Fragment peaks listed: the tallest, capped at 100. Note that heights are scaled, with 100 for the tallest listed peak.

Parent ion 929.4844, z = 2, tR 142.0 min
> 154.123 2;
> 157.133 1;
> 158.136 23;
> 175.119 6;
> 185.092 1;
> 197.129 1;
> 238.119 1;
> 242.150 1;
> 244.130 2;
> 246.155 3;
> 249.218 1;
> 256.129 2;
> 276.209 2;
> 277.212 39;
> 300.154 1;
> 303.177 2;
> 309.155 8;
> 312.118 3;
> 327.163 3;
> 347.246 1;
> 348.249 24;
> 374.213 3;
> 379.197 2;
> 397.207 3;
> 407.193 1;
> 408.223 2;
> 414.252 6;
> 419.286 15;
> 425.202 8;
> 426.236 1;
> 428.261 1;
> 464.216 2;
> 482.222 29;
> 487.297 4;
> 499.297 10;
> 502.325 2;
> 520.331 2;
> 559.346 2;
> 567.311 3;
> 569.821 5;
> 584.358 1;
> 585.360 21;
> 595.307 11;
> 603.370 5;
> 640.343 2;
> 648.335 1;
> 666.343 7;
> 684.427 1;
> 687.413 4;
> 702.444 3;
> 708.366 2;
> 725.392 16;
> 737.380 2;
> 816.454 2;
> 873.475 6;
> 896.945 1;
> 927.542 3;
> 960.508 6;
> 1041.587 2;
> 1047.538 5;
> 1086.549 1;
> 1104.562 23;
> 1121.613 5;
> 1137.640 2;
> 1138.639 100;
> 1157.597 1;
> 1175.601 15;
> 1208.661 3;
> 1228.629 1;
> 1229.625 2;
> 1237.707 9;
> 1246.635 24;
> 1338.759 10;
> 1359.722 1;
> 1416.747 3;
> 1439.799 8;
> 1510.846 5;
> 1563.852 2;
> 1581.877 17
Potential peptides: {"QAELGIAAGSSGESILQAR": "secure"}
Precursor error: -2.7 ppm | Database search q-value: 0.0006
Matched peaks: y1 175.119, internal GIA 242.150, y2 246.155, internal ELG 300.154, b3-NH3 312.118, y3 374.213, b4-NH3 425.202, b5-NH3 482.222, y4 487.297, b6-NH3 595.307, b7-NH3 666.343, y6 687.413, b8-NH3 737.380, y7 816.454, y8 873.475, y9 960.508, y10 1047.538, y11-H2O 1086.549, y11 1104.562, y12-H2O 1157.597, y12 1175.601, y13-H2O 1228.629, y13-H2O iso1 1229.625, y13 1246.635, y14 1359.722, y15 1416.747

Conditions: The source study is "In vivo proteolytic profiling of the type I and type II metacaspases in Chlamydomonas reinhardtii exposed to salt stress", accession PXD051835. Material from Chlamydomonas reinhardtii was analysed. Protein digestion was performed with trypsin. Acquisition details: instrument Q Exactive HF, fragmentation HCD.